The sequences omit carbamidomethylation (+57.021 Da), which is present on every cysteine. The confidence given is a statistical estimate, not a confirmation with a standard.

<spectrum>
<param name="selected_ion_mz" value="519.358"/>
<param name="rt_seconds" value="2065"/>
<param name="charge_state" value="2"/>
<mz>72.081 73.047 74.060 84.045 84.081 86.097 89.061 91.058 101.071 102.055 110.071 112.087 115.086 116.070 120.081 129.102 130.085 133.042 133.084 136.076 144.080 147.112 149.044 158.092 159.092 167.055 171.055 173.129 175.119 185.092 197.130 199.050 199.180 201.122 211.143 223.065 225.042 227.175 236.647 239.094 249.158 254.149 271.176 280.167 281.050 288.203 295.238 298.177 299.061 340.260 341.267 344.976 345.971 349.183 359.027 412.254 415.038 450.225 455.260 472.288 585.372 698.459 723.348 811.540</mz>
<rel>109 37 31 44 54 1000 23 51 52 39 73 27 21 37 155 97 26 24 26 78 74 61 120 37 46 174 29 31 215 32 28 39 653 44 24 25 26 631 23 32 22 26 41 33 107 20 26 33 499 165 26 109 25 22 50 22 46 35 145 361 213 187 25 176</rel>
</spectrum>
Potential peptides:
1. LLLLLPSLR: near certain
Modified residues: none; Chemical formula: C50H92N12O11; Theoretical neutral mass: 1036.7009 Da; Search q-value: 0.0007; Observed mass: 1036.701 Da; Stretches of unproven order: P6-S7
Assigned peaks: 175.119 y1; 288.203 y2; 472.288 y4; 236.647 y4++; 585.372 y5; 698.459 y6; 811.540 y7; 227.175 b2; 340.260 b3; 158.092 y1-NH3; 271.176 y2-NH3; 455.260 y4-NH3; 199.180 a2; 173.129 internal-SL-CO; 185.092 internal-PS; 201.122 internal-SL; 211.143 internal-LP; 280.167 internal-LPS-H2O; 298.177 internal-LPS; 86.097 Imm-L/I; 112.087 Imm-R-NH3

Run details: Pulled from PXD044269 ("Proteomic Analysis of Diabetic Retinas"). Sampled organism(s): Mus musculus. Recorded for this sample: strain: C57BL/6J; material: retina; extract: global proteome (no glycan enrichment). Enzymatic digestion was performed using trypsin. Which instrument and fragmentation? LTQ Orbitrap Velos and HCD.